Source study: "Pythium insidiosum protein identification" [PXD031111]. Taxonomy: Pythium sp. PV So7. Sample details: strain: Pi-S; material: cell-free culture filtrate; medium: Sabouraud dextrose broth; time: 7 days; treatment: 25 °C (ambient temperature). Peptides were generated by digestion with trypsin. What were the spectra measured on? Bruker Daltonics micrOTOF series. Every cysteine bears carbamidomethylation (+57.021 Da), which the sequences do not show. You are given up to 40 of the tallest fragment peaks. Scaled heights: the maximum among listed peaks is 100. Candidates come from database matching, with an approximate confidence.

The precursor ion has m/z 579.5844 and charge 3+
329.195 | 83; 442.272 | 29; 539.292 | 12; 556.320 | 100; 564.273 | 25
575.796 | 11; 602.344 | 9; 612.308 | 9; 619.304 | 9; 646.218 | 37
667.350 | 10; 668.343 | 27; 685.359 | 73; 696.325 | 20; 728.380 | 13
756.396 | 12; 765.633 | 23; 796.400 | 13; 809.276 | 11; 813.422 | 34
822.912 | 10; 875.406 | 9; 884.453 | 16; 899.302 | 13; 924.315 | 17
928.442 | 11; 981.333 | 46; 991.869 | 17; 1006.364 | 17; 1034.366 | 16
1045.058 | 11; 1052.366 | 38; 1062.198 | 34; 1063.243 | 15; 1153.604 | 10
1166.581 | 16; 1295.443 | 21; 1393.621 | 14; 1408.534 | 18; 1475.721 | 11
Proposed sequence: YYGDM(ox)YDGAENLPGR - near certain, 99%
Chemical formula: C75H105N19O27S
Mass error: +9.5 ppm
Protein match: glucan 1,4-alpha-glucosidase (P43SY_011123, A0AAD5Q4I3)
Protein positions: 247-261
Order not shown by the fragments: Y1-M5, P13-R15
Marked peaks:
329.195,y3+
442.272,y4+
539.292,y5-NH3+
556.320,y5+
646.218,b5+
667.350,y6-H2O+
668.343,y6-NH3+
685.359,y6+
756.396,y7+
796.400,y8-NH3+
809.276,b6+
813.422,y8+
924.315,b7+
928.442,y9+
981.333,b8+
1034.366,b9-H2O+
1052.366,b9+
1295.443,b11+
1408.534,b12+